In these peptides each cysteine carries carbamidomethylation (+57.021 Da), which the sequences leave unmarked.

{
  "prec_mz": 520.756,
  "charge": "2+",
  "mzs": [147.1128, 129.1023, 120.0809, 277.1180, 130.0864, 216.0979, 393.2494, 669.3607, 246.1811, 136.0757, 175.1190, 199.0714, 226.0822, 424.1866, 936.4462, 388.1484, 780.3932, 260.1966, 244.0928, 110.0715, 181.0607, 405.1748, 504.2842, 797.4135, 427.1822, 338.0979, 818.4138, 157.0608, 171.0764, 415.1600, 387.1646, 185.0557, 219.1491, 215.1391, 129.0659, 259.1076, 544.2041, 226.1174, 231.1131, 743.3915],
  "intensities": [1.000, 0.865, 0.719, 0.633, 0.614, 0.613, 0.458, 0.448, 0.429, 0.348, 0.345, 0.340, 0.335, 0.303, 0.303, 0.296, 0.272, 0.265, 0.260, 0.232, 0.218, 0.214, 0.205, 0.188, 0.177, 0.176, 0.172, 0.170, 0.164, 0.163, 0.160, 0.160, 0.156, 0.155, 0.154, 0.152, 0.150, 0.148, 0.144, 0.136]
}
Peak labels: y1 147.1128, y2 246.1811, y3 393.2494, y5 669.3607, y6 797.4135, b2 244.0928, y1-H2O 129.1023, y1-NH3 130.0864, y4-H2O 504.2842, y6-NH3 780.3932, b2-H2O 226.0822, a2 216.0979, int. FE-H2O 259.1076, int. FE 277.1180, int. EQF-H2O 387.1646, int. EQF 405.1748, int. FEF 424.1866, Imm-F 120.0809
Ranking: {"NEQFEFVK": 0.99}
Elemental formula: C48H69N11O15; Calculated mass: 1039.4975 Da; Intensity explained: 63%; Precursor neutral mass: 1039.497 Da

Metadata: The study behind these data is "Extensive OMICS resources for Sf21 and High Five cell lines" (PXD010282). Species listed for the study: Spodoptera frugiperda and Trichoplusia ni. Protease: trypsin. Where isotope peaks gave a fragment's charge, it was converted to its singly charged m/z.